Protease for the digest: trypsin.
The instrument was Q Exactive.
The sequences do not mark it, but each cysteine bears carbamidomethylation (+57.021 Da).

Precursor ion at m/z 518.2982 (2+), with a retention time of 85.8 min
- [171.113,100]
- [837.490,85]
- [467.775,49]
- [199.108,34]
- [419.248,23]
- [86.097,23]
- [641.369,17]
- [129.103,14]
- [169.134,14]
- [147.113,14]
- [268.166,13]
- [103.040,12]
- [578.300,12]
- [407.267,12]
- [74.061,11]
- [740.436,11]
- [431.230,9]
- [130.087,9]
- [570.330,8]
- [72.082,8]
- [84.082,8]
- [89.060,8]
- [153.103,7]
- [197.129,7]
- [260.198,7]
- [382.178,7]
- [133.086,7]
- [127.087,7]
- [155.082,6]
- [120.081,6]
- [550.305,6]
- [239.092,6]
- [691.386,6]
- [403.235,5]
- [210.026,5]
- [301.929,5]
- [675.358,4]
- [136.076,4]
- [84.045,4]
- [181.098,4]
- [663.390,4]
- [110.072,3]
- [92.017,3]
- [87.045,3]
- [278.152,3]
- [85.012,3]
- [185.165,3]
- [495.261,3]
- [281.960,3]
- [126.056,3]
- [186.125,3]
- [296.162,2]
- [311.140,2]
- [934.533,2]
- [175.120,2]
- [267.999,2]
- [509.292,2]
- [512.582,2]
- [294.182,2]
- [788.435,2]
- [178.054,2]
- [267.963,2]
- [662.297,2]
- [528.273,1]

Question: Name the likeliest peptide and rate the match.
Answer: TPPVAYFLK
Estimated confidence: firm

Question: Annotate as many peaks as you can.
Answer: 147.11 -> y1, 260.20 -> y2, 407.27 -> y3, 570.33 -> y4, 641.37 -> y5, 740.44 -> y6, 837.49 -> y7, 419.25 -> y7(2+), 467.78 -> y8(2+), 199.11 -> b2, 296.16 -> b3, 129.10 -> y1-18, 130.09 -> y1-17, 181.10 -> b2-18, 278.15 -> b3-18, 74.06 -> a1, 171.11 -> a2, 268.17 -> a3, 509.29 -> precursor-18(2+), 169.13 -> int PV-28, 197.13 -> int PV, 294.18 -> int PPV, 311.14 -> int YF, 382.18 -> int AYF, 431.23 -> int PVAY, 495.26 -> int AYFL, 578.30 -> int PVAYF, 675.36 -> int PPVAYF, 691.39 -> int PVAYFL, 72.08 -> V immonium, 84.08 -> K-17 immonium, 86.10 -> L/I immonium, 120.08 -> F immonium, 136.08 -> Y immonium

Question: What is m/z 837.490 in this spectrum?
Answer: The peak at m/z 837.490 is y7: the last 7 residues (PVAYFLK), charge 1+.

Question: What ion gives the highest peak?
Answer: Ion: a2. m/z: 171.113. Corresponds to the first 2 residues (TP), charge 1+, minus CO.